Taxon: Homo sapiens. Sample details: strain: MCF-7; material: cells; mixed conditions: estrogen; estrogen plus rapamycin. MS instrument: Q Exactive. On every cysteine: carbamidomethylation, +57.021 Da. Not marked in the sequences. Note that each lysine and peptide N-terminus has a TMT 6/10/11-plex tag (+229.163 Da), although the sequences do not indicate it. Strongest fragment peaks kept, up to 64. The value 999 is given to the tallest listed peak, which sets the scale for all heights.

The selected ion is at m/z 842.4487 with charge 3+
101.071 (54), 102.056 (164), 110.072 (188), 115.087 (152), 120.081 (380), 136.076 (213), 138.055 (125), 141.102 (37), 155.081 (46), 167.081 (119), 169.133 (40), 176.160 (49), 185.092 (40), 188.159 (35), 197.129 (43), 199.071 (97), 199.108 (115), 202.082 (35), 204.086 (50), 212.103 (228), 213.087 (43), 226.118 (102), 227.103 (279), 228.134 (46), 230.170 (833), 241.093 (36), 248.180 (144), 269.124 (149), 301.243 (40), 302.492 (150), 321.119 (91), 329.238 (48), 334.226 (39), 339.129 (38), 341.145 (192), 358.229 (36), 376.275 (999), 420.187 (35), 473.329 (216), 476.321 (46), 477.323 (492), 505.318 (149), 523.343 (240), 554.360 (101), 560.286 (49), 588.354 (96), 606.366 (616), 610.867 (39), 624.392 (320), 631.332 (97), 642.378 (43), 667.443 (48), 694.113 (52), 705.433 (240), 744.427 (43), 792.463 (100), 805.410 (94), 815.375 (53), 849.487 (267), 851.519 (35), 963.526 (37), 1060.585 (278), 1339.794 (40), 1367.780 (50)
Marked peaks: 102.056 (Imm-E), 230.170 (cleaved tag), 269.124 (int. PNG), 301.243 (a1), 329.238 (b1), 334.226 (b4-H2O(2+)), 341.145 (int. EPN), 376.275 (y1), 477.323 (y2), 554.360 (b3-H2O), 588.354 (y3-H2O), 606.366 (y3), 667.443 (b4-H2O), 705.433 (y4), 792.463 (y5), 849.487 (y6), 963.526 (y7), 1060.585 (y8), 1367.780 (b11-H3PO4)
ID: VRSLLGLSNS[Phospho]EPNGSVETK [very low]; alternatively VRSLLGLS[Phospho]NSEPNGSVETK [very low]; alternatively VRS[Phospho]LLGLSNSEPNGSVETK [very low]
These differ only in where the modification sits.
Source protein: Striatin-3 (STRN3, Q13033); Location: 200-218